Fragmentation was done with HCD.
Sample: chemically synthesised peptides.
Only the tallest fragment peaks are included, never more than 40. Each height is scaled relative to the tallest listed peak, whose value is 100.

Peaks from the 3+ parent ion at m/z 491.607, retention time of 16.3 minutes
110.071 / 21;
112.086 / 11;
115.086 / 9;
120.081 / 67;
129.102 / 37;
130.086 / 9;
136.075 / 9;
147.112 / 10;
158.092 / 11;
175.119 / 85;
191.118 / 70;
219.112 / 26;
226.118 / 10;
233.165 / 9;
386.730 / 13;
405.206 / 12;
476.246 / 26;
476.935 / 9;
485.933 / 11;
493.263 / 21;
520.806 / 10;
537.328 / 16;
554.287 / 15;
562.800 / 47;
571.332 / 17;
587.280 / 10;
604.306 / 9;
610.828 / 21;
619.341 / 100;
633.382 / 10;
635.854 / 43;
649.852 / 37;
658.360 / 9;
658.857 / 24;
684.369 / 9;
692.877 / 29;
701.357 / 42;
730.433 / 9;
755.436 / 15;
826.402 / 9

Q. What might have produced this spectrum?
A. AFLRQRPQATER
ID confidence: 99%

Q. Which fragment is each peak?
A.
immonium R-NH3	112.086
immonium F	120.081
y1-NH3	158.092
y1	175.119
a2	191.118
b2	219.112
int(PQ)	226.118
b6++	386.730
y3	405.206
y4	476.246
prec-NH3+++	485.933
y8++	493.263
y9-NH3++	562.800
y5-NH3	587.280
y5	604.306
y10-NH3++	619.341
b11++	649.852
y11-NH3++	692.877
y6	701.357
b6-NH3	755.436

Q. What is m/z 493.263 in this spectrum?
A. Identity of m/z 493.263: y8++ - the last 8 residues (QRPQATER), charge 2+.

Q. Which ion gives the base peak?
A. The ion at m/z 619.341 is y10-NH3++, corresponding to the last 10 residues (LRQRPQATER), charge 2+ after loss of ammonia.

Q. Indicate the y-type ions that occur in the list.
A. y1, y3, y4, y5, y6 and y8.

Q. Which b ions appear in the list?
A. b2, b6 and b11.